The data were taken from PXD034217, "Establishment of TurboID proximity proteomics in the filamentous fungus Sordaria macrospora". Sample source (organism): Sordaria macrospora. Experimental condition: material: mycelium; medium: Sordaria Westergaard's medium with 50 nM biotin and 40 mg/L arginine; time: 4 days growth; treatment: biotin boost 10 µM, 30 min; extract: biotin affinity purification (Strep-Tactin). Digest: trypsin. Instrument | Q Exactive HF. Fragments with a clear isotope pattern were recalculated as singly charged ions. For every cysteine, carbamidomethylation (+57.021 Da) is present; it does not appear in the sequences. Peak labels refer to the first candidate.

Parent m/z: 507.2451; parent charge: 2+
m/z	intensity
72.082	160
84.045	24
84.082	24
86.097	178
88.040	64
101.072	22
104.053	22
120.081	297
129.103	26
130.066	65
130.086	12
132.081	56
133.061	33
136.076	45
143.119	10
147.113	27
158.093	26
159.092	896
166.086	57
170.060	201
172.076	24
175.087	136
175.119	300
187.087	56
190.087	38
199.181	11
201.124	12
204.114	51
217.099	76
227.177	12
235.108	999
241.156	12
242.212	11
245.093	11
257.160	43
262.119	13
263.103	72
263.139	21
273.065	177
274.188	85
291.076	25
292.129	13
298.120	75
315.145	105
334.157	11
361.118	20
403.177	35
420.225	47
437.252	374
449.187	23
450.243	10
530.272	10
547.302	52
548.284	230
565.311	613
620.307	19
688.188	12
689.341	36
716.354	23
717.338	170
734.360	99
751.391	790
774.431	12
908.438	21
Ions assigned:
- 72.082: immonium V
- 84.045: immonium Q-NH3
- 88.040: a1
- 101.072: immonium Q
- 120.081: immonium F
- 136.076: immonium Y
- 158.093: y1-NH3
- 159.092: immonium W
- 175.119: y1
- 235.108: a2
- 245.093: b2-H2O
- 257.160: y2-NH3
- 263.103: b2
- 263.139: internal-YV
- 274.188: y2
- 292.129: internal-QY
- 315.145: internal-WQ
- 334.157: internal-FW
- 420.225: y3-NH3
- 437.252: y3
- 449.187: b3
- 547.302: y4-H2O
- 548.284: y4-NH3
- 565.311: y4
- 734.360: y5-NH3
- 751.391: y5
Peptide call: DFWQYVR (99%)
PTMs: none | Matched intensity: 75% | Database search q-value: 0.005 | Protein: PRO22 (pro22, A0A8S8ZZ05) | Residues: 136-142 | Neutral mass: 1012.476 Da | Order taken from the database: D1-F2